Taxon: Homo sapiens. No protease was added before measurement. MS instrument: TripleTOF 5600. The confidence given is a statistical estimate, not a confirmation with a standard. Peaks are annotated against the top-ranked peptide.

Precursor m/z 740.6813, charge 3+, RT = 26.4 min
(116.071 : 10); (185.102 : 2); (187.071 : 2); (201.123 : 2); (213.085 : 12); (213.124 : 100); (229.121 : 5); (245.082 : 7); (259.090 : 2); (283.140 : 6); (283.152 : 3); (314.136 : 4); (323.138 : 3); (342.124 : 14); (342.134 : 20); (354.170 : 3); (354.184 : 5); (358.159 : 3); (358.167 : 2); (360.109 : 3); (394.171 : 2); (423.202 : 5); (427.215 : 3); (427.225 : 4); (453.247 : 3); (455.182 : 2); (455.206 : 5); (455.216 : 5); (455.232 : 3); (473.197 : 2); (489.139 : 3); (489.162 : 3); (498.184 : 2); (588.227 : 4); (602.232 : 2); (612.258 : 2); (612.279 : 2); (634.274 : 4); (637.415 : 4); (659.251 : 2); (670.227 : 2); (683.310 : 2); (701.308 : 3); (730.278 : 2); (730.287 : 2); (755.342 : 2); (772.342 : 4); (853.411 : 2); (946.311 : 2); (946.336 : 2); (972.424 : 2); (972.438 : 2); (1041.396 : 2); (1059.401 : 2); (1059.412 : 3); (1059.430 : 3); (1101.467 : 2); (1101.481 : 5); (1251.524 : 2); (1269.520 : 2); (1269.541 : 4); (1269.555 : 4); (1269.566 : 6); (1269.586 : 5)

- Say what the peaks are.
  116.071 = y1 | 201.123 = a2 | 213.124 = y2 | 229.121 = b2 | 283.140 = PNA internal | 342.134 = PDE internal | 358.159 = b3 | 360.109 = DED internal | 453.247 = PNAAV internal | 455.182 = b4-H2O | 455.216 = PDEI internal | 473.197 = b4 | 602.232 = b5 | 701.308 = b6 | 772.342 = b7 | 972.424 = b9 | 1101.467 = b10

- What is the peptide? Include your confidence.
  IDEDEVAAEEPNAAVPDEIPP
Posterior probability: 99%

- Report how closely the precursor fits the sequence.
  A theoretical m/z of 740.6779 puts the error at +4.6 ppm.